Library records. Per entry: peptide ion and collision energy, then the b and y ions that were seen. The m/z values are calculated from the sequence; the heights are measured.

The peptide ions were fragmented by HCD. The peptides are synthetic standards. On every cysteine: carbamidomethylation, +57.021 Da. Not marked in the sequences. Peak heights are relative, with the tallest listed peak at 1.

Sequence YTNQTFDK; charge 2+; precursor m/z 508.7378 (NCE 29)
147.1128	0.087 [y1]
262.1397	0.134 [y2]
265.1183	0.281 [b2]
376.6823	0.019 [y6^2]
379.1612	0.018 [b3]
409.2082	0.142 [y3]
427.2061	0.055 [y7^2]
507.2198	0.021 [b4]
510.2558	0.237 [y4]
608.2675	0.017 [b5]
638.3144	0.120 [y5]
752.3574	1.000 [y6]
853.4050	0.673 [y7]
870.3629	0.003 [b7]

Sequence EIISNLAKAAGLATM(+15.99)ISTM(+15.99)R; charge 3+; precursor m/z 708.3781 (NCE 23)
175.1190	0.095 [y1]
243.1339	0.522 [b2]
322.1544	0.077 [y2]
356.2180	0.165 [b3]
385.6804	0.159 [y6^2]
423.2020	0.333 [y3]
436.2043	0.644 [y7^2]
443.2500	0.043 [b4]
470.7767	0.122 [b9^2]
471.7228	0.323 [y8^2]
506.2953	0.093 [b10^2]
510.2341	1.000 [y4]
528.2648	0.094 [y9^2]
534.8060	0.117 [b11^2]
556.7756	0.172 [y10^2]
591.3481	0.417 [b12^2]
623.3181	0.744 [y5]
626.8666	0.344 [b13^2]
670.3770	0.165 [b6]
677.3904	0.276 [b14^2]
691.8602	0.075 [y13^2]
727.3787	0.341 [y14^2]
741.4141	0.101 [b7]
750.9081	0.202 [b15^2]
770.3535	0.477 [y6]
783.9207	0.194 [y15^2]
807.4502	0.231 [b16^2]
840.9422	0.179 [y16^2]
850.9662	0.092 [b17^2]
871.4012	0.898 [y7]
884.4583	0.841 [y17^2]
940.5462	0.033 [b9]
941.0002	0.747 [y18^2]
942.4383	0.486 [y8]
1011.5833	0.199 [b10]
1068.6047	0.237 [b11]
1112.5438	0.156 [y10]
1181.6888	0.197 [b12]
1252.7260	0.163 [b13]

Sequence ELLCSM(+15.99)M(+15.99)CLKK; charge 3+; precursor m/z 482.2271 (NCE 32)
147.1128	0.518 [y1]
243.1339	0.124 [b2]
275.2078	0.235 [y2]
388.2918	0.058 [y3]
421.7003	0.065 [y6^2]
465.2163	0.507 [y7^2]
545.2316	1.000 [y8^2]
548.3225	0.092 [y4]
601.7736	0.446 [y9^2]
695.3579	0.130 [y5]
842.3932	0.056 [y6]
929.4253	0.227 [y7]
1089.4559	0.030 [y8]

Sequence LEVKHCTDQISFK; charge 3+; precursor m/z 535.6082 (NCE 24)
147.1128	0.081 [y1]
243.1339	0.307 [b2]
294.1812	0.040 [y2]
304.1818	0.017 [b5^2]
342.2024	0.019 [b3]
381.2133	0.063 [y3]
384.1971	0.049 [b6^2]
434.7209	0.043 [b7^2]
470.2973	0.018 [b4]
492.2344	0.097 [b8^2]
494.2973	0.046 [y4]
499.7342	0.070 [y8^2]
556.2637	0.033 [b9^2]
568.2637	0.160 [y9^2]
607.3562	0.025 [b5]
612.8057	0.023 [b10^2]
622.3559	0.073 [y5]
632.3112	0.162 [y10^2]
656.3217	0.082 [b11^2]
681.8453	1.000 [y11^2]
729.8559	0.036 [b12^2]
746.3666	0.500 [y12^2]
838.4305	0.052 [y7]
983.4615	0.012 [b8]
998.4612	0.049 [y8]
1135.5200	0.039 [y9]

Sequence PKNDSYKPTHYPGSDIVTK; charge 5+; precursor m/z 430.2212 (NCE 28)
147.1128	0.331 [y1]
174.1181	0.114 [y3^2]
226.1550	0.108 [b2]
230.6601	0.039 [y4^2]
248.1605	0.561 [y2]
347.2289	0.598 [y3]
417.2112	0.109 [b7^2]
444.5508	0.044 [b11^3]
455.2249	0.077 [b4]
460.3130	0.050 [y4]
495.9089	0.106 [b13^3]
516.2615	0.051 [b9^2]
524.9196	0.086 [b14^3]
542.2569	0.040 [b5]
563.2619	1.000 [b15^3]
584.7909	0.170 [b10^2]
666.3226	0.257 [b11^2]
705.3203	0.082 [b6]
743.3597	0.033 [b13^2]
786.8757	0.041 [b14^2]
844.3892	0.306 [b15^2]

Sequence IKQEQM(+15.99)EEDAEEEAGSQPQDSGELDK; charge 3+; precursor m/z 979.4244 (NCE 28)
147.1128	0.023 [y1]
242.1863	0.024 [b2]
262.1397	0.066 [y2]
370.2449	0.007 [b3]
375.2238	0.057 [y3]
494.7327	0.280 [y9^2]
499.2875	0.016 [b4]
504.2664	0.019 [y4]
558.7620	0.018 [y10^2]
561.2878	0.058 [y5]
609.7690	0.043 [b10^2]
627.3461	0.026 [b5]
630.7888	0.015 [y12^2]
648.3199	0.105 [y6]
666.3073	0.051 [y13^2]
674.2903	0.089 [b11^2]
730.8286	0.014 [y14^2]
738.8116	0.114 [b12^2]
763.3469	0.094 [y7]
774.3815	0.027 [b6]
803.3329	0.139 [b13^2]
838.8514	0.086 [b14^2]
867.3622	0.051 [b15^2]
891.4054	0.029 [y8]
903.4241	0.032 [b7]
910.8782	0.071 [b16^2]
974.9075	0.050 [b17^2]
988.4582	1.000 [y9]
1032.4667	0.046 [b8]
1116.5167	0.052 [y10]
1147.4935	0.050 [b9]
1203.5488	0.081 [y11]
1218.5306	0.065 [b10]
1260.5702	0.202 [y12]
1331.6074	0.092 [y13]
1347.5732	0.068 [b11]
1460.6499	0.031 [y14]
1476.6158	0.044 [b12]
1589.6925	0.014 [y15]
1605.6584	0.039 [b13]
1676.6956	0.020 [b14]
1733.7170	0.011 [b15]
1820.7490	0.011 [b16]
1948.8076	0.013 [b17]

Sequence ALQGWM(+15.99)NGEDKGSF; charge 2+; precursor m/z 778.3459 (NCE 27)
166.0863	0.244 [y1]
185.1284	0.406 [b2]
253.1183	0.164 [y2]
310.1397	0.094 [y3]
313.1870	0.385 [b3]
370.2085	0.203 [b4]
438.2347	0.216 [y4]
553.2617	0.229 [y5]
556.2878	0.157 [b5]
593.7453	0.060 [y10^2]
622.2560	0.025 [y11^2]
652.2904	0.084 [b12^2]
682.3043	0.124 [y6]
686.2853	0.826 [y12^2]
695.8065	0.214 [b13^2]
703.3232	0.142 [b6]
739.3257	0.308 [y7]
742.8274	0.127 [y13^2]
817.3661	0.035 [b7]
853.3687	0.502 [y8]
1000.4041	0.541 [y9]
1003.4302	0.061 [b9]
1118.4572	0.074 [b10]
1186.4834	0.245 [y10]
1243.5048	1.000 [y11]
1303.5736	0.061 [b12]
1371.5634	0.129 [y12]

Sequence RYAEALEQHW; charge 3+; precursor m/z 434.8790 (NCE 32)
205.0972	0.210 [y1]
320.1717	0.084 [b2]
342.1561	0.406 [y2]
391.2088	0.291 [b3]
470.2146	0.047 [y3]
520.2514	1.000 [b4]
591.2885	0.907 [b5]
599.2573	0.238 [y4]
704.3726	0.134 [b6]
712.3413	0.070 [y5]
961.4738	0.058 [b8]

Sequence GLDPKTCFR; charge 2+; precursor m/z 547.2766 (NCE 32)
171.1128	0.129 [b2]
175.1190	0.045 [y1]
286.1397	0.056 [b3]
322.1874	0.014 [y2]
356.1840	0.072 [y5^2]
383.1925	0.005 [b4]
404.7104	1.000 [y6^2]
462.2238	0.048 [y7^2]
482.2180	0.044 [y3]
518.7659	0.007 [y8^2]
583.2657	0.356 [y4]
612.3351	0.004 [b6]
711.3607	0.133 [y5]
808.4134	0.311 [y6]
923.4404	0.056 [y7]

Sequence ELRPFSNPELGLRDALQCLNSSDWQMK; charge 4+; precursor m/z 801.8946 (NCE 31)
147.1128	0.278 [y1]
243.1339	0.246 [b2]
278.1533	0.198 [y2]
399.2350	0.085 [b3]
406.2119	0.229 [y3]
422.7192	0.063 [b7^2]
471.2456	0.085 [b8^2]
535.7669	0.116 [b9^2]
592.2912	0.296 [y4]
643.3562	0.044 [b5]
699.6897	0.157 [b18^3]
707.3181	0.143 [y5]
730.3882	0.177 [b6]
755.4122	0.115 [b13^2]
794.3502	0.354 [y6]
804.4094	0.136 [b21^3]
812.9257	0.173 [b14^2]
844.4312	0.542 [b7]
848.4443	0.347 [b15^2]
881.3822	0.521 [y7]
904.9863	0.920 [b16^2]
969.0156	1.000 [b17^2]
995.4251	0.696 [y8]
1011.4802	0.166 [y17^2]
1049.0309	0.471 [b18^2]
1068.0222	0.085 [y18^2]
1070.5265	0.174 [b9]
1105.5730	0.206 [b19^2]
1108.5092	0.165 [y9]
1268.5398	0.103 [y10]

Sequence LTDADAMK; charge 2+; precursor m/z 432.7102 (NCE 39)
147.1128	0.892 [y1]
215.1390	0.186 [b2]
268.1309	0.014 [y5^2]
278.1533	1.000 [y2]
349.1904	0.796 [y3]
464.2173	0.283 [y4]
535.2545	0.525 [y5]
650.2814	0.536 [y6]
751.3291	0.467 [y7]

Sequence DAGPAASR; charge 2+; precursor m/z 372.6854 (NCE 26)
175.1190	0.695 [y1]
187.0713	0.483 [b2]
244.0928	0.217 [b3]
251.1426	1.000 [y5^2]
262.1510	0.102 [y2]
279.6534	0.352 [y6^2]
333.1881	0.314 [y3]
404.2252	0.667 [y4]
501.2780	0.619 [y5]
558.2994	0.992 [y6]